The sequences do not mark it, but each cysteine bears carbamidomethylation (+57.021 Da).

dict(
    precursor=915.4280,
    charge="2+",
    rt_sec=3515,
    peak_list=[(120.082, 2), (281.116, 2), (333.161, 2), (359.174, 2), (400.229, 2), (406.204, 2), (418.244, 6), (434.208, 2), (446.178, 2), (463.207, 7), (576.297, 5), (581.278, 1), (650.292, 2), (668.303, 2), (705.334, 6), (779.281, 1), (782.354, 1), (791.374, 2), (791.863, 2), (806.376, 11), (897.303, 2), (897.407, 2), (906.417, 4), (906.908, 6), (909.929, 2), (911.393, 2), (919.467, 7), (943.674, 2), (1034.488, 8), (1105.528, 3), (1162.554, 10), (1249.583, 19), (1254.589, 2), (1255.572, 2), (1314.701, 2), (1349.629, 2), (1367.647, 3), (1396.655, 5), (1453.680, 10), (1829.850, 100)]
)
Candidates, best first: {"FTQGFSGADITEICQR": "very strong"}
Precursor error: +0.0 ppm
Cleavages seen: 12 of 15
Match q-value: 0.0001
Precursor neutral mass: 1828.841 Da
Residues the ladder does not order: F1-T2, C14-R16
Fragment ions: immonium F at 120.082, b3-H2O+ at 359.174, b4+ at 434.208, y3-NH3+ at 446.178, y3+ at 463.207, y4+ at 576.297, b5+ at 581.278, b6-H2O+ at 650.292, b6+ at 668.303, y5+ at 705.334, y14-H2O++ at 782.354, y14++ at 791.374, y6+ at 806.376, parent-H2O++ at 906.417, parent-NH3++ at 906.908, b9+ at 911.393, y7+ at 919.467, y8+ at 1034.488, y9+ at 1105.528, y10+ at 1162.554, y11+ at 1249.583, b13-H2O+ at 1349.629, b13+ at 1367.647, y12+ at 1396.655, y13+ at 1453.680, parent+ at 1829.850

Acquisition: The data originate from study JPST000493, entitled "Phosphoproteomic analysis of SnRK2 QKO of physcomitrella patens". Recorded for this sample: organism: Physcomitrella patens. Cleavage enzyme: trypsin. Spectrometer: TripleTOF 5600.